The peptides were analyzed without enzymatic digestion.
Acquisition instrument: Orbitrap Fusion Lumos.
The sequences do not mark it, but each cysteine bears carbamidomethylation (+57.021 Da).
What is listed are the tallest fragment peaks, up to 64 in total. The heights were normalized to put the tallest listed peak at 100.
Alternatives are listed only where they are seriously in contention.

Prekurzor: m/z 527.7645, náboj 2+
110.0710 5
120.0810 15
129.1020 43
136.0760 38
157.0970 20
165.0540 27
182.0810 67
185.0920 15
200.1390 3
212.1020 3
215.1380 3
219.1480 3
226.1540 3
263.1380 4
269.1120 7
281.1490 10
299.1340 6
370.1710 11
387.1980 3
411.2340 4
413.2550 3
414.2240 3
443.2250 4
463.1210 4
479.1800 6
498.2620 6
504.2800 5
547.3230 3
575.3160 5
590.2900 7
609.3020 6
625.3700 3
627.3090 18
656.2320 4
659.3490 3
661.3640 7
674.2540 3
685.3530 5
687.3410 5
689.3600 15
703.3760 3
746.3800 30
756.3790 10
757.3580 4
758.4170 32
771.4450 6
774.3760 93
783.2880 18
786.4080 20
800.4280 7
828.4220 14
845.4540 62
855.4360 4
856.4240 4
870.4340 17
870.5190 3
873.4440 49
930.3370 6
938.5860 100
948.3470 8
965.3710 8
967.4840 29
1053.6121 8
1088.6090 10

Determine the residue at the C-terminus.
Tyrosine (Y).

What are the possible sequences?
1. SPNAKEFVY [0.99]

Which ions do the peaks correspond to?
120.0810 F immonium, 136.0760 Y immonium, 157.0970 a2, 182.0810 y1, 185.0920 b2, 200.1390 int(AK), 212.1020 int(PN), 263.1380 y2-H2O, 281.1490 y2, 299.1340 b3, 370.1710 b4, 411.2340 int(PNAK), 443.2250 int(NAKE), 498.2620 b5, 504.2800 int(KEFV), 609.3020 b6-H2O, 627.3090 b6, 685.3530 y5, 687.3410 int(PNAKEF), 746.3800 a7, 774.3760 b7, 845.4540 a8, 855.4360 b8-H2O, 856.4240 b8-NH3, 870.4340 y7, 873.4440 b8, 967.4840 y8

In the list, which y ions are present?
y1, y2, y5, y7 and y8.

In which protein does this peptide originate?
Protein Tob2 (TOB2, Q14106, Homo sapiens), residues 254 to 262.